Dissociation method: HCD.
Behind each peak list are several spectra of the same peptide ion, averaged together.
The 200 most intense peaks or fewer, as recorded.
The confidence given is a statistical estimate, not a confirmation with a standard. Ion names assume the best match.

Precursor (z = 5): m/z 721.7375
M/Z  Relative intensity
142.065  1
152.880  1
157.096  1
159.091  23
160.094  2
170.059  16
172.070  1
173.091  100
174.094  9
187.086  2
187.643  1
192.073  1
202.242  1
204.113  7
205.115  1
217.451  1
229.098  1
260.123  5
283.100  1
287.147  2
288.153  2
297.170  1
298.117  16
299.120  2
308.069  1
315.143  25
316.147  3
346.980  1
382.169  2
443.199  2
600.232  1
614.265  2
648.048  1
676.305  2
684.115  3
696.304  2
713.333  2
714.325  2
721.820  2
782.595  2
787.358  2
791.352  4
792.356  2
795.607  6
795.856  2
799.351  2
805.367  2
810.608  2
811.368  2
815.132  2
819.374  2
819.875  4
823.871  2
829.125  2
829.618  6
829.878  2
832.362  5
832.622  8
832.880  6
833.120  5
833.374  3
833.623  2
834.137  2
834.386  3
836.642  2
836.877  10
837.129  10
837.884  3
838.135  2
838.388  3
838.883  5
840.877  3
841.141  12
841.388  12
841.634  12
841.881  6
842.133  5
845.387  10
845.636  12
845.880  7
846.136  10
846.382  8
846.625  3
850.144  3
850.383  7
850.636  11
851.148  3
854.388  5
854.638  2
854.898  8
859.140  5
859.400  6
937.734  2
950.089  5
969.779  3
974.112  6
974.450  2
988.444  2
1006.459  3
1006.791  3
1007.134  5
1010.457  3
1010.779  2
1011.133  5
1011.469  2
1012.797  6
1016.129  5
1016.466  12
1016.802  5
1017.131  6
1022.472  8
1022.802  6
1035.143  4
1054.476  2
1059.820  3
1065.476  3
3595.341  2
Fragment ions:
m/z 173.091: y2 +PG
m/z 260.123: y3 +S
m/z 315.143: b2 +WQ
m/z 443.199: b3 +Q
m/z 614.265: b5 +GN
m/z 713.333: b6 +V
m/z 298.117: b2-NH3
m/z 696.304: b6-NH3
m/z 287.147: a2
m/z 172.070: int(GN)
m/z 288.153: int(SLS)
m/z 159.091: immonium W
m/z 160.094: immonium W M+1
m/z 174.094: y2 M+1
m/z 299.120: b2-NH3 M+1
m/z 316.147: b2 M+1
m/z 714.325: b6 M+1
Shortlist:
  WQQGNVFSC[+57.0215]SVMHEALHNHYTQK[+162.0528]SLSLSPG	0.90
Mods: carbamidomethylation on C9 and a hexose on K23; Formula: C156H234N44O51S2; Calculated mass: 3603.6511 Da; Share of listed intensity explained: 32%; Stretches of unproven order: W1-Q2, G4-N5, F7-L27, P29-G30